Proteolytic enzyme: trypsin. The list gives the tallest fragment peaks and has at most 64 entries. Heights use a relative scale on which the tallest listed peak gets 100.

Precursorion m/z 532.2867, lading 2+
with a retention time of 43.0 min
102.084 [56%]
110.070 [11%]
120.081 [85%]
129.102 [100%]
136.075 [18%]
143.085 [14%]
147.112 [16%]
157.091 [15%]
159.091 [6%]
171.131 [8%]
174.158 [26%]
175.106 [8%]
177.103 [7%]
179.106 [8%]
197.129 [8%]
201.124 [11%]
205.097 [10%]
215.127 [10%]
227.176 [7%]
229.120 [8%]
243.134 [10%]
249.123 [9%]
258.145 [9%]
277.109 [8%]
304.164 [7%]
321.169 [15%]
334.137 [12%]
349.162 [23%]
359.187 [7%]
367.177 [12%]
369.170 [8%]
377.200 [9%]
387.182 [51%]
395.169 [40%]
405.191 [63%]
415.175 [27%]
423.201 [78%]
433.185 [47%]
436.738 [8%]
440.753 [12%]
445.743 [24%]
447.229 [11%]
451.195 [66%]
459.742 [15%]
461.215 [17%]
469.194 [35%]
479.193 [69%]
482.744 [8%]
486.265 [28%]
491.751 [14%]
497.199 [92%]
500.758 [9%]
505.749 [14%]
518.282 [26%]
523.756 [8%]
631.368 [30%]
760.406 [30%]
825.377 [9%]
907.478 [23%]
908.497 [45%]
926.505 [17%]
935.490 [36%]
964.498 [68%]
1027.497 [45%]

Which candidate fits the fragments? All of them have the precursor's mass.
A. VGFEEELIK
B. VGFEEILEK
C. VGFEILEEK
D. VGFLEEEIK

VGFEILEEK, listed as C.

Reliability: 99%
Marked peaks:
- immonium F, 120.081
- a2, 129.102
- y1, 147.112
- y2-H2O, 258.145
- b3, 304.164
- internal GFE, 334.137
- y3-H2O, 387.182
- y3, 405.191
- y8++, 482.744
- y4, 518.282
- y5, 631.368
- y6, 760.406
- y7, 907.478
- y8, 964.498